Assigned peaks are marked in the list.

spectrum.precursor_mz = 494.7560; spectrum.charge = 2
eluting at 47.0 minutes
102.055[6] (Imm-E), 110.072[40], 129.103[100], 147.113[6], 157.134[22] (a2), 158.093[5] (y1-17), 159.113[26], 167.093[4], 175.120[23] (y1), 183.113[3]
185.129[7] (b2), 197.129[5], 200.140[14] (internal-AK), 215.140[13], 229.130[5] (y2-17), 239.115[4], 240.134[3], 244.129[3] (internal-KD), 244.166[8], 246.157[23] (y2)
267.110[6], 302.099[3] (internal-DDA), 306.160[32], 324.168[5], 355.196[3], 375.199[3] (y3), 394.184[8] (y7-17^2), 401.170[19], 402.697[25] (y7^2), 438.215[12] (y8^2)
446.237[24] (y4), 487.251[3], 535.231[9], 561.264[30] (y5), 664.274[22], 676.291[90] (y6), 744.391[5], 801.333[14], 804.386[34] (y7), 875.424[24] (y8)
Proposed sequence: LAKDDAEAR
Match probability: 0.99
Runners-up: none in contention
Modifications: none | Chemical formula: C40H69N13O16 | Error: -1.1 ppm | Matched intensity: 52% | Observed mass: 987.497 Da | Residues the ladder does not order: none

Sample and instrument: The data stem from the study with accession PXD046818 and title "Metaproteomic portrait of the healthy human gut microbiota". Experimental condition: organism: human gut metagenome; material: feces; clinical group: healthy. Enzymatic digestion was performed using trypsin. MS/MS on orbitrap, fragmentation by HCD.